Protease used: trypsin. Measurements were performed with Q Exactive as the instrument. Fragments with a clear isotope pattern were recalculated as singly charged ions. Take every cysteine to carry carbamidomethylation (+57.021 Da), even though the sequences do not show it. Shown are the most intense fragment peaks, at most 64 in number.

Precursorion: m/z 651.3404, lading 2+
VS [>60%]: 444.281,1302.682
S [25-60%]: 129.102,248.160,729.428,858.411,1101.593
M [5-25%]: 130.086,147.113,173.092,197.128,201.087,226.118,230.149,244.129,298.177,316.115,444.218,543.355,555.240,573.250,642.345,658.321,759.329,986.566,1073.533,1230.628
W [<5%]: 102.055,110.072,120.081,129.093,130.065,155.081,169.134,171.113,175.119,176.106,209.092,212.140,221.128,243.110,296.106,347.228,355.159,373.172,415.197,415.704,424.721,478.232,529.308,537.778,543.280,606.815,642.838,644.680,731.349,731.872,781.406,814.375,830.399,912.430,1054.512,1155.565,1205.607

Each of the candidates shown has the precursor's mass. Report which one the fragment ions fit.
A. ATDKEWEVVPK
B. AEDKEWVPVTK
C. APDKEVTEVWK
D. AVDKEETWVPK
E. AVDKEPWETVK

AEDKEWVPVTK, labeled B.

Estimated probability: 99%
Peak identities:
ion	m/z
y1	147.113
y2	248.160
y3	347.228
y4	444.281
y5	543.355
y6	729.428
y8	986.566
y9	1101.593
y10	1230.628
b2	201.087
b3	316.115
b5	573.250
b6	759.329
b7	858.411
b8++	478.232
b9	1054.512
b10	1155.565
y1-H2O	129.102
y1-NH3	130.086
y2-H2O	230.149
y10-H2O++	606.815
b5-H2O	555.240
a2	173.092
a7	830.399
precursor-H2O++	642.345
internal VP-CO	169.134
internal VP	197.128
internal DK	244.129
internal PVT	298.177
internal EDK-H2O	355.159
internal EDK	373.172
internal EWV	415.197
immonium E	102.055